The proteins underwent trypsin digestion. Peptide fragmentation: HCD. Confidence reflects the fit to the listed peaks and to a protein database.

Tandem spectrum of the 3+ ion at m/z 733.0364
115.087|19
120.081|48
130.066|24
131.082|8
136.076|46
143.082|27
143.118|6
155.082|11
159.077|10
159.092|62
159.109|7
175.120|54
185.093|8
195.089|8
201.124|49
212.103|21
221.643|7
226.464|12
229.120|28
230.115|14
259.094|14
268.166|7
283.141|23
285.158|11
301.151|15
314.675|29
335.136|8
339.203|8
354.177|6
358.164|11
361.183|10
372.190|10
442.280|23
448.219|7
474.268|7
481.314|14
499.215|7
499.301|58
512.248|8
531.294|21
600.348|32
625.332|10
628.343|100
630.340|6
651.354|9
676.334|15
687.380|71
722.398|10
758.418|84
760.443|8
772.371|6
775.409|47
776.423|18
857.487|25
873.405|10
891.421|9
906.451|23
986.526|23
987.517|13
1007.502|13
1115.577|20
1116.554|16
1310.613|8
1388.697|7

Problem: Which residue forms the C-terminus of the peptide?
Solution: The residue is arginine (R).

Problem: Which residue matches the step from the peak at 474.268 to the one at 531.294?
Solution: Measured gap 57.026 versus residue mass 57.021: a match to glycine (G).

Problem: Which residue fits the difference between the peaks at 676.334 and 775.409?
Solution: Between the peaks lies a gap of 99.075, matching valine (V), for which the residue mass is 99.068.

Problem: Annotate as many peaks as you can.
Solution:
| m/z | ion |
|---|---|
| 120.08 | immonium F |
| 136.08 | immonium Y |
| 175.12 | y1 |
| 201.12 | a2 |
| 229.12 | b2 |
| 268.17 | PGI internal |
| 285.16 | GNI internal |
| 314.68 | y6^2 |
| 335.14 | YGN internal |
| 339.20 | PGIA internal |
| 361.18 | y3 |
| 448.22 | LYGN internal |
| 474.27 | y4 |
| 531.29 | y5 |
| 628.34 | y6 |
| 676.33 | b6 |
| 775.41 | b7 |
| 906.45 | y8 |
| 1007.50 | y9 |

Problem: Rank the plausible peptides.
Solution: DLYGNIVLSGGTTMFPGIADR, 0.99